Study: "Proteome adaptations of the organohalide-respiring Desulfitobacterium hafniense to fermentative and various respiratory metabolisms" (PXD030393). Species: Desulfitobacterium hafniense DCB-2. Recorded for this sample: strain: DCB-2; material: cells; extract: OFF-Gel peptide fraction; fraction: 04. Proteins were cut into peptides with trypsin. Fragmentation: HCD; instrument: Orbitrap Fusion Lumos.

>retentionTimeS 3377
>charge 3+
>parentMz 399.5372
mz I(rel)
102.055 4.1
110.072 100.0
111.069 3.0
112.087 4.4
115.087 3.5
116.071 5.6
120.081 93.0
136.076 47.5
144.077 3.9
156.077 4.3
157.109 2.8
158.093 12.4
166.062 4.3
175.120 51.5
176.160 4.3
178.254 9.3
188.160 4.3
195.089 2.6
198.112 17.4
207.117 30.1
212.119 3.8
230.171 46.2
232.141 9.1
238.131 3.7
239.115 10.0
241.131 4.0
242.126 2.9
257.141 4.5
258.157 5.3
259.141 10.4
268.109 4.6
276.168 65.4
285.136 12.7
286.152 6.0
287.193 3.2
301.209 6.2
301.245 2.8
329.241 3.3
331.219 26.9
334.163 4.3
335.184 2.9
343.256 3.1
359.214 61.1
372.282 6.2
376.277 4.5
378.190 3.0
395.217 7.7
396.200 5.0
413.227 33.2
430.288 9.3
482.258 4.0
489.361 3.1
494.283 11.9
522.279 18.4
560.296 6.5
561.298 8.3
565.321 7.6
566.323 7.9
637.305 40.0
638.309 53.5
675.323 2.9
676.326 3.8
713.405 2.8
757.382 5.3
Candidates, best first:
#1 (+229.16)-EYDFHTR (near certain)
PTMs: a TMT 6/10/11-plex tag on the N-terminus
Formula: C51[13C]4H78N13[15N]O16
Calculated mass: 1195.5825 Da
Cleavages seen: 6 of 6
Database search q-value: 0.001
Protein's organism: Desulfitobacterium hafniense
Order not fixed by the main ion series: none
Marked peaks:
E immonium	102.055
H immonium	110.072
R-NH3 immonium	112.087
F immonium	120.081
Y immonium	136.076
y1-H2O	157.109
y1-NH3	158.093
y1	175.120
y3-H2O(2+)	198.112
y3(2+)	207.117
cleaved tag	230.171
internal-HT	239.115
internal-FH-CO	257.141
y2-H2O	258.157
y2-NH3	259.141
y2	276.168
internal-FH	285.136
a1	331.219
b1	359.214
y3-H2O	395.217
y3-NH3	396.200
y3	413.227
a2	494.283
b2	522.279
y4	560.296
b3	637.305
y5	675.323